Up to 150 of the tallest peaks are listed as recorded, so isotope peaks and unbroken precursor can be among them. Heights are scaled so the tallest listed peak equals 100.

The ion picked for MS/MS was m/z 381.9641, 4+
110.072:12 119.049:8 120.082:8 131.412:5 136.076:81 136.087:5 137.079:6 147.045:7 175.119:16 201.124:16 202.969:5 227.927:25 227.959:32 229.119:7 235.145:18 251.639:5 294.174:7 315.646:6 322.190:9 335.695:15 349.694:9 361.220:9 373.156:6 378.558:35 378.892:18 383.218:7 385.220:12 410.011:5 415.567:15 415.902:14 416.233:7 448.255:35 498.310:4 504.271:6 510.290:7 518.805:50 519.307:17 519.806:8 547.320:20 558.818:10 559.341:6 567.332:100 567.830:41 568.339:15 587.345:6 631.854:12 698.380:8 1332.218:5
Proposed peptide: YVEPPRVHVSSVR (0.99)
Mods: none | Molecular formula: C68H109N21O19 | Calculated mass: 1523.8209 Da | Mass error: +4.2 ppm | Backbone bonds with an ion: 7 of 12 | Protein's organism: Heterocephalus glaber | Precursor neutral mass: 1523.827 Da | Residues whose order the peaks leave open: Y1-V2, P5-H8, S11-V12
Matched peaks: 175.119: y1, 361.220: y3, 448.255: y4, 547.320: y5, 518.805: y9++, 567.332: y10++, 378.558: y10+++, 631.854: y11++, 510.290: y9-NH3++, 558.818: y10-NH3++, 235.145: a2, 201.124: internal-VE-CO, 229.119: internal-VE, 587.345: internal-PPRVH, 110.072: immonium H, 136.076: immonium Y, 137.079: immonium Y M+1, 378.892: y10+++ M+1, 519.307: y9++ M+1, 519.806: y9++ M+2, 567.830: y10++ M+1

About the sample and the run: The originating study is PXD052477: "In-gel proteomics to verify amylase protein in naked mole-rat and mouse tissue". Species listed for the study: Mus musculus and Heterocephalus glaber. Protease used: trypsin. Data were collected with HCD fragmentation on Orbitrap Exploris 480.